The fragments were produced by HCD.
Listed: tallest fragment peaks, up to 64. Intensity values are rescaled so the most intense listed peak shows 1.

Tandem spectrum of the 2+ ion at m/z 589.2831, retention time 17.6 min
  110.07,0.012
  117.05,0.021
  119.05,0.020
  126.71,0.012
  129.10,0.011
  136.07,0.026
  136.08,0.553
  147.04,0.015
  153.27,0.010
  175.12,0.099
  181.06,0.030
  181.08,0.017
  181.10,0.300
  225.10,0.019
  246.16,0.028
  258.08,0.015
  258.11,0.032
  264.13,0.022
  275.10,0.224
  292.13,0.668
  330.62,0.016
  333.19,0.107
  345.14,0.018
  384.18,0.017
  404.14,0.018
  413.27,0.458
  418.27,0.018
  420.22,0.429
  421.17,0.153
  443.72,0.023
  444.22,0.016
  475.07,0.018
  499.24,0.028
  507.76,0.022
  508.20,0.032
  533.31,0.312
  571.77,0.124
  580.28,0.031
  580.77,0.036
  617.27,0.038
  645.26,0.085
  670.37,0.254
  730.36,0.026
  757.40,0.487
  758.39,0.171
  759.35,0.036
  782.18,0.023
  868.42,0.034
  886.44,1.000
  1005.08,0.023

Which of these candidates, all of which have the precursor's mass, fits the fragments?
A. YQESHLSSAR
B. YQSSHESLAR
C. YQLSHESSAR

Which one? A, YQESHLSSAR.

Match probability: 99%
Peak assignments:
immonium H	110.07
immonium Y	136.08
y1+	175.12
y2+	246.16
internal QE	258.11
a2+	264.13
b2-NH3+	275.10
b2+	292.13
y3+	333.19
b3-NH3+	404.14
y4+	420.22
b3+	421.17
y8++	443.72
y9-NH3++	499.24
y9++	507.76
b4+	508.20
y5+	533.31
p-H2O++	580.28
p-NH3++	580.77
a5+	617.27
b5+	645.26
y6+	670.37
y7+	757.40
y8-H2O+	868.42
y8+	886.44